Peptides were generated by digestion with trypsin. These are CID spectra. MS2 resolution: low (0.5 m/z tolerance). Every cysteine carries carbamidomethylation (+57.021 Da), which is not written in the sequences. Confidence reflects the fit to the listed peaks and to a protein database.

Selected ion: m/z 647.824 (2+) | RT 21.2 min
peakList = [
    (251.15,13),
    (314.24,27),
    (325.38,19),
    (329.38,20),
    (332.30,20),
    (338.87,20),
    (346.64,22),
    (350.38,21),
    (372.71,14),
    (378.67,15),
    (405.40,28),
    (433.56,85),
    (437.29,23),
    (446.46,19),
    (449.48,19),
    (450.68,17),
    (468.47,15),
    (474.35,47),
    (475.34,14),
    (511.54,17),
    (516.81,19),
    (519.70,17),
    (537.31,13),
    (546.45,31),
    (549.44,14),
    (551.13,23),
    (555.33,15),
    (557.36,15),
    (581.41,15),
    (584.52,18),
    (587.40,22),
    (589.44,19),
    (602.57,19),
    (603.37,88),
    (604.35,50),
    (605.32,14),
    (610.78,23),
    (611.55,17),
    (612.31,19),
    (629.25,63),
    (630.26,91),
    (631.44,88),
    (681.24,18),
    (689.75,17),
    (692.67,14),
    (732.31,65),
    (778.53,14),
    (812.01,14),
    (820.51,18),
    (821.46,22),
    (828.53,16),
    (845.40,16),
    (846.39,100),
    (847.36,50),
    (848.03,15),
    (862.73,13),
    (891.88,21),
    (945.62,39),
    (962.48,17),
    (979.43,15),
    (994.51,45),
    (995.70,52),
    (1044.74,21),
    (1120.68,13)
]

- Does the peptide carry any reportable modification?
  No.

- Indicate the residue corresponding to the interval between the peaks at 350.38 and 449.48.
  Between the peaks lies a gap of 99.10, matching valine (V), for which the residue mass is 99.07.

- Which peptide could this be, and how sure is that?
  YSVVNEGISGNR (99%)

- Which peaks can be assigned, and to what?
  251.15 b2, 329.38 y3-NH3, 332.30 b3-H2O, 350.38 b3, 433.56 y4, 449.48 b4, 546.45 y5, 603.37 y6, 732.31 y7, 828.53 y8-H2O, 846.39 y8, 847.36 y8 isotope, 862.73 b8, 945.62 y9, 1044.74 y10, 1120.68 b11

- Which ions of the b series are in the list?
  b2, b3, b4, b8 and b11.